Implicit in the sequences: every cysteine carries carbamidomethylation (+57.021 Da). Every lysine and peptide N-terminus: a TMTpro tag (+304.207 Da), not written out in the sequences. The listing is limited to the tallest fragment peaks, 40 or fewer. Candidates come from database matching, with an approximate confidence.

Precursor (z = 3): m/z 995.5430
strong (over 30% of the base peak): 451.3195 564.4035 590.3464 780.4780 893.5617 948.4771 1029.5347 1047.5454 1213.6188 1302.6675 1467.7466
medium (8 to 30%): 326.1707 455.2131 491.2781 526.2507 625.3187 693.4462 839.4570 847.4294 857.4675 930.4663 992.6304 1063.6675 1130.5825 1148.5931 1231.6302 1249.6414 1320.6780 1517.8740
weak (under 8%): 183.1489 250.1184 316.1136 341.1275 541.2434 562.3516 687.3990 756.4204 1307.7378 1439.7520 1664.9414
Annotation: y1 at 451.3195, y2 at 564.4035, y3 at 693.4462, y4 at 780.4780, y5 at 893.5617, y6 at 992.6304, y7 at 1063.6675, y9 at 1307.7378, y11 at 1517.8740, y12 at 1664.9414, b2 at 491.2781, b3 at 590.3464, b4 at 687.3990, b5 at 847.4294, b6 at 948.4771, b7 at 1047.5454, b8 at 1148.5931, b9 at 1249.6414, b10 at 1320.6780, b11 at 1467.7466, b6-18 at 930.4663, b7-18 at 1029.5347, b8-18 at 1130.5825, b9-18 at 1231.6302, b10-18 at 1302.6675, a3 at 562.3516, a11 at 1439.7520, int DEA at 316.1136, int EVP at 326.1707, int PLDE at 455.2131, int PLDEA at 526.2507, int PLDEAV at 625.3187
Top candidate: GEVPCTVTTAFPLDEAVLSELK, high
Calculated mass: 2983.6073 Da | Precursor mass error: -0.1 ppm | Observed mass: 2983.607 Da

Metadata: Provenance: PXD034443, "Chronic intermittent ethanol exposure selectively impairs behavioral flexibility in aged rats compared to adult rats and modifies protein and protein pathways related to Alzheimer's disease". Sample from Rattus norvegicus. Proteolysis: trypsin. The experiment used Q Exactive HF as its mass spectrometer.